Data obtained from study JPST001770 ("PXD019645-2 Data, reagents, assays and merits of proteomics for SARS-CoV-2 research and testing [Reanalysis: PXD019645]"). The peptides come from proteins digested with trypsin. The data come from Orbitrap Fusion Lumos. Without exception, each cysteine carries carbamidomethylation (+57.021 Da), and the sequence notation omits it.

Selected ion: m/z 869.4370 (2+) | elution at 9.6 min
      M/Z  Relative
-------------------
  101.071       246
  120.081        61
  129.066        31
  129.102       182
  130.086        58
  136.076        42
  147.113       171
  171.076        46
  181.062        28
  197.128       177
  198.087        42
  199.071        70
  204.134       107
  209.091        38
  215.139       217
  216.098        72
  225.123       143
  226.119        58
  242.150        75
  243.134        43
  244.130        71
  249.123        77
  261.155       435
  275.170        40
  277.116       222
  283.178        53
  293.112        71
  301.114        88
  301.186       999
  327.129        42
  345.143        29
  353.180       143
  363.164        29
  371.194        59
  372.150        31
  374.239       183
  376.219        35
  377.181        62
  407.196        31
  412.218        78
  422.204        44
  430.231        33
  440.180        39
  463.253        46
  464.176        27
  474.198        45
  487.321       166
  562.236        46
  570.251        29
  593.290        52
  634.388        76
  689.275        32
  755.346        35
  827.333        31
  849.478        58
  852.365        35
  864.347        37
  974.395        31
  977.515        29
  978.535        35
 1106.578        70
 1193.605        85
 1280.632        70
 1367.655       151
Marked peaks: y1 +K 147.113, y2 +N 261.155, y3 +I 374.239, y4 +L 487.321, y5 +F 634.388, y7 +NT 849.478, y9 +EQ 1106.578, y10 +S 1193.605, y11 +S 1280.632, y12 +S 1367.655, b2 +EL 243.134, b3 +Q 371.194, y1-H2O 129.102, y1-NH3 130.086, y2-NH3 244.130, b2-H2O 225.123, b3-H2O 353.180, a2 215.139, internal NTF 363.164, internal EQN 372.150, imm. Q 101.071, imm. F 120.081
Rank 1: ELQSSSEQNTFLINK - very strong, 99%
PTMs: none | Elemental formula: C74H120N20O28 | Precursor error: +0.8 ppm | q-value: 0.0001 | Measured neutral mass: 1736.859 Da | Order not shown by the fragments: E1-L2, E7-Q8, N9-T10